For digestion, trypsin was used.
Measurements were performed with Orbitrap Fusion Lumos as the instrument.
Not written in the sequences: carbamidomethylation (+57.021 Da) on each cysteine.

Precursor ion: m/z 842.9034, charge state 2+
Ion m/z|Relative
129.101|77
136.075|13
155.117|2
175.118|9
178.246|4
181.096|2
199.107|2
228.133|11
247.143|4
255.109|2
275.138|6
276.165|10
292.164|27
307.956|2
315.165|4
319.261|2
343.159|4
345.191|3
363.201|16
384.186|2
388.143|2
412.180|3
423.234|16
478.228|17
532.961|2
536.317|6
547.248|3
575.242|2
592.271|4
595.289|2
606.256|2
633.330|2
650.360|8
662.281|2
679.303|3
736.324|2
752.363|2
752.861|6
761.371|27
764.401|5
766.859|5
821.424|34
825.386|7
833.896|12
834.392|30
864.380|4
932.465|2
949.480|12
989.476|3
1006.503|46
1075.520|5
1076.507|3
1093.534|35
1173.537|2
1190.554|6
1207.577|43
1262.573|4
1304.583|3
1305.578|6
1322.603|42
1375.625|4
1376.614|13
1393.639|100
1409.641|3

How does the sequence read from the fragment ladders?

Given a precursor m/z of 842.9034 and a charge of 2+, the neutral mass equals 1683.792 Da.

y-ion series, C-terminus onward, starting at 19.018 (water plus a proton):
y1 175.118: +156.100 = R
y2 276.165: +101.047 = T
y3 423.234: +147.069 = F
y4 536.317: +113.083 = L/I
y5 650.360: +114.043 = N
y6 764.401: +114.041 = N
y7 821.424: +57.023 = G
y8 949.480: +128.056 = Q
y9 1006.503: +57.023 = G
y10 1093.534: +87.031 = S
y11 1207.577: +114.043 = N
y12 1322.603: +115.026 = D
y13 1393.639: +71.036 = A
MH+ - last y ion: 291.16 = possibly K + Y

We read the b series from the N-terminus, starting from a proton (1.007):
b2 292.164: +291.157 = possibly K + Y
b3 363.201: +71.037 = A
b4 478.228: +115.027 = D
b5 592.271: +114.043 = N
b6 679.303: +87.032 = S
b7 736.324: +57.021 = G
b8 864.380: +128.056 = Q
b? 1262.573: +398.193 = a stretch that the mass alone does not identify
b? 1409.641: +147.068 = F
How far from the last b ion to MH+ minus water? 257.15 = possibly E + K, or R + T

Putting the steps together: [291.157]ADNSGQGNNLFTR. This is not a full sequence. L stands for leucine or isoleucine, which have the same mass.

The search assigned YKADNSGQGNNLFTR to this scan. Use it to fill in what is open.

YK accounts for the 291.157 gap (calc. 291.158).
Total: 1683.796 Da calculated, 1683.792 Da from the precursor.

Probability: 99%
Annotation:
175.118	y_1
276.165	y_2
423.234	y_3
536.317	y_4
650.360	y_5
764.401	y_6
821.424	y_7
949.480	y_8
1006.503	y_9
1093.534	y_10
1207.577	y_11
1322.603	y_12
1393.639	y_13
761.371	y_14(2+)
292.164	b_2
363.201	b_3
478.228	b_4
592.271	b_5
679.303	b_6
736.324	b_7
864.380	b_8
575.242	b_11(2+)
1262.573	b_12
1409.641	b_13
633.330	y_5-17
989.476	y_9-17
1075.520	y_10-18
1076.507	y_10-17
1190.554	y_11-17
595.289	y_11-18(2+)
1304.583	y_12-18
1305.578	y_12-17
1375.625	y_13-18
1376.614	y_13-17
752.363	y_14-18(2+)
752.861	y_14-17(2+)
275.138	b_2-17
345.191	b_3-18
662.281	b_6-17
833.896	precursor-18(2+)
834.392	precursor-17(2+)
228.133	internal-NL
315.165	internal-KAD
388.143	internal-ADNS
136.075	immonium Y